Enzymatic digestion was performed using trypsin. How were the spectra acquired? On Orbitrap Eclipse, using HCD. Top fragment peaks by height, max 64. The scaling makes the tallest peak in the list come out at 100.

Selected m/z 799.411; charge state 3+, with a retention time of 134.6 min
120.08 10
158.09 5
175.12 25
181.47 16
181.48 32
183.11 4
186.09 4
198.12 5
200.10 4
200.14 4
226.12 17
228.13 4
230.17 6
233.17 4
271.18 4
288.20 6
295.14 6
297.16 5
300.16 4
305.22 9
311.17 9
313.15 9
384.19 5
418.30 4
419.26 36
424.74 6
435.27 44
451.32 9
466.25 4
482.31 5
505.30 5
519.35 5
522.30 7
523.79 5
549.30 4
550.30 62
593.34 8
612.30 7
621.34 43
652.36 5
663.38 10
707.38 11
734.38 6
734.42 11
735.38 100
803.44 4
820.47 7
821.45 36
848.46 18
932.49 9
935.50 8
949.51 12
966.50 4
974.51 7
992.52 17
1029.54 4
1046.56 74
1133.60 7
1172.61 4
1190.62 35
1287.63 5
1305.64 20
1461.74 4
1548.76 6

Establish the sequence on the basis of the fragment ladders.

The precursor ion (m/z 799.411, charge 3+) has a neutral mass of 2395.211 Da.

y ladder as read from the C-terminus, with water plus a proton (19.018) as the base:
y1 175.12: +156.10 = R
y2 288.20: +113.08 = L/I
y3 435.27: +147.07 = F
y5 663.38: +228.11 = possibly D + L/I, or E + V, or M + P (order not shown)
y6 734.42: +71.04 = A
y7 821.45: +87.03 = S
y8 949.51: +128.06 = Q
y9 1046.56: +97.05 = P
y10 1133.60: +87.04 = S
y11 1190.62: +57.02 = G
y12 1305.64: +115.02 = maybe D
y? 1461.74: +156.10 = possibly R, or G + V (order not shown)
y? 1548.76: +87.02 = S
What remains between the final y ion and the whole peptide (MH+)? 847.46 = a stretch of undetermined residues

b ladder, starting at 1.007 for a proton, read from the N-terminus:
b1 419.26: +418.25 = N with the terminal +304.21
b2 550.30: +131.04 = M
b3 621.34: +71.04 = A
b4 735.38: +114.04 = N
b5 848.46: +113.08 = L/I
b6 935.50: +87.04 = S
b7 992.52: +57.02 = G

Across the two ladders, b 992.52 to the complement of y 1305.64: 99.07 = V

Together the steps give [TMTpro]-NMANLSGV[115.02]GSPQSA[228.11]FLR, with each open stretch written as its mass. Read L as L or I.

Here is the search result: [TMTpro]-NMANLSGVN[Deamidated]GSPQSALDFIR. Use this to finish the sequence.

N[Deamidated] accounts for the 115.02 gap (calc. 115.027).
LD accounts for the 228.11 gap (calc. 228.111).
Calculated mass 2395.213 Da; observed 2395.211 Da.

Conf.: confident
Fragment ions: 120.08 [imm F]; 158.09 [y1-NH3]; 175.12 [y1]; 186.09 [int(AN)]; 198.12 [int(PQ-CO)]; 200.14 [int(NL-CO)]; 226.12 [int(PQ)]; 228.13 [int(NL)]; 271.18 [y2-NH3]; 288.20 [y2]; 295.14 [int(SPQ-H2O)]; 300.16 [int(ALD)]; 305.22 [whole tag]; 313.15 [int(SPQ)]; 384.19 [int(PQSA)]; 419.26 [b1]; 435.27 [y3]; 466.25 [y8-H2O 2+]; 522.30 [a2]; 523.79 [y9 2+]; 550.30 [b2]; 593.34 [a3]; 612.30 [int(PQSALD)]; 621.34 [b3]; 663.38 [y5]; 707.38 [a4]; 734.42 [y6]; 735.38 [b4]; 803.44 [y7-H2O]; 820.47 [a5]; 821.45 [y7]; 848.46 [b5]; 932.49 [y8-NH3]; 935.50 [b6]; 949.51 [y8]; 974.51 [b7-H2O]; 992.52 [b7]; 1029.54 [y9-NH3]; 1046.56 [y9]; 1133.60 [y10]; 1172.61 [y11-H2O]; 1190.62 [y11]; 1287.63 [y12-H2O]; 1305.64 [y12]; 1461.74 [y14]; 1548.76 [y15]